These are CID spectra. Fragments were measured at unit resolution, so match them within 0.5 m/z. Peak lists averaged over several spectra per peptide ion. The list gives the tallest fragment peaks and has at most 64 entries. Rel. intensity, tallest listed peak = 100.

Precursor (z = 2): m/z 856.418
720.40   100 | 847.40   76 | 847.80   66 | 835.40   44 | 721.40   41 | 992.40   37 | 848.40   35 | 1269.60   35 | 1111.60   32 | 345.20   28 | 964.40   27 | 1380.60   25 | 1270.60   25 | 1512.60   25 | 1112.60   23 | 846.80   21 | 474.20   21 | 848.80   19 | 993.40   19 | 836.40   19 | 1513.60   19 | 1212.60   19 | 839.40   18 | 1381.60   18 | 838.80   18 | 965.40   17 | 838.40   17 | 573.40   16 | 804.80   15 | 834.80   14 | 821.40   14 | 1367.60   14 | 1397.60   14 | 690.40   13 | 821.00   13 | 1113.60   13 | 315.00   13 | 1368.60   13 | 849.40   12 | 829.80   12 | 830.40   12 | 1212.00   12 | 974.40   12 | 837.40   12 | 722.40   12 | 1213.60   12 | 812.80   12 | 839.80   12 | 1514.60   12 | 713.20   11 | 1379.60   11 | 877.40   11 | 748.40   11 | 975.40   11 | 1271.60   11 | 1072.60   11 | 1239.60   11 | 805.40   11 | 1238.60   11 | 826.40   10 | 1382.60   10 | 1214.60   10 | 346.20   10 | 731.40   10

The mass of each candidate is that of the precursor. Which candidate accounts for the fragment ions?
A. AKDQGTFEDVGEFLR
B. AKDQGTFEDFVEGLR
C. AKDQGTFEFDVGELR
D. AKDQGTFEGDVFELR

Answer: B
Number of matched b and y ions: 14 for A, 19 for B, 15 for C and 12 for D.

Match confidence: near certain, 99%
Explained peaks: y3 345.20, y4 474.20, y5 573.40, y6 720.40, y7 835.40, y8 964.40, y9 1111.60, y10 1212.60, y11 1269.60, y12 1397.60, y13 1512.60, y14(2+) 821.00, b3 315.00, b7 748.40, b8 877.40, b9 992.40, b11 1238.60, b12 1367.60, y12-18 1379.60, y12-17 1380.60, b7-17 731.40, b9-18 974.40, parent-18(2+) 847.40, y6 M+1 721.40, y7 M+1 836.40, y8 M+1 965.40, b9 M+1 993.40, y9 M+1 1112.60, y10 M+1 1213.60, y11 M+1 1270.60, b12 M+1 1368.60, y12-17 M+1 1381.60, y13 M+1 1513.60